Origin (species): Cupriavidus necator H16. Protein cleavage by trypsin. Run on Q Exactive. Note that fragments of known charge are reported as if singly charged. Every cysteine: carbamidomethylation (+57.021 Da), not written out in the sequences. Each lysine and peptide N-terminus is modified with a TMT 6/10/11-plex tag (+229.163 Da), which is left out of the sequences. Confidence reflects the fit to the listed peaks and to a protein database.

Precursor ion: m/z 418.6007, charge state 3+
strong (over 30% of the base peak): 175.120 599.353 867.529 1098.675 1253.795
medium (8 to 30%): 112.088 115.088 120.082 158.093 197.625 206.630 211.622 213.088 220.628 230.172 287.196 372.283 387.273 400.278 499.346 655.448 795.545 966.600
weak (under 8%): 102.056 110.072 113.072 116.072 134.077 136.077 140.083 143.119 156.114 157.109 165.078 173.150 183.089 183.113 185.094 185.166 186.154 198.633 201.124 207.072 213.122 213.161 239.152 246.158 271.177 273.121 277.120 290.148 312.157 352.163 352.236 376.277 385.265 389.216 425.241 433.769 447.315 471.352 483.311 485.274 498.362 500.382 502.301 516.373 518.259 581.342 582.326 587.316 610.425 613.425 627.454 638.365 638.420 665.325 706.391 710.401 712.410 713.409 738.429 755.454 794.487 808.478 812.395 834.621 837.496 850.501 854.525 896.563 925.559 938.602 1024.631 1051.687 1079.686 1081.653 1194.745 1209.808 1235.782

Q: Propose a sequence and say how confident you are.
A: GLVRPDVLR - 99%

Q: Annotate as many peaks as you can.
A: {"y1": 175.12, "y3": 387.27, "y4": 502.30, "y5": 599.35, "y6": 755.45, "y7": 854.53, "b1": 287.20, "b2": 400.28, "b3": 499.35, "b4": 655.45, "b6": 867.53, "b7": 966.60, "b8": 1079.69, "y1-H2O": 157.11, "y1-NH3": 158.09, "y2-NH3": 271.18, "y4-NH3": 485.27, "y5-H2O": 581.34, "y5-NH3": 582.33, "y6-NH3": 738.43, "y7-NH3": 837.50, "b4-NH3": 638.42, "b6-NH3": 850.50, "a2": 372.28, "a3": 471.35, "a4": 627.45, "a7": 938.60, "a8": 1051.69, "precursor": 1253.80, "int. PD-CO": 185.09, "int. LV-CO": 185.17, "int. PD": 213.09, "int. LV": 213.16, "int. PDV": 312.16, "int. PDVL": 425.24, "imm(R-NH3)": 112.09, "tag ion": 230.17}

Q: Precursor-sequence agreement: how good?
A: Since the calculated m/z is 418.6012, the error works out to -1.3 ppm.

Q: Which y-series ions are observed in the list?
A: y1, y3, y4, y5, y6 and y7.

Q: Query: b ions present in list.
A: b1, b2, b3, b4, b6, b7 and b8.

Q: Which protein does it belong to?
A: Enoyl-CoA hydratase (H16_A3594, Q0K5R9), residues 170 to 178.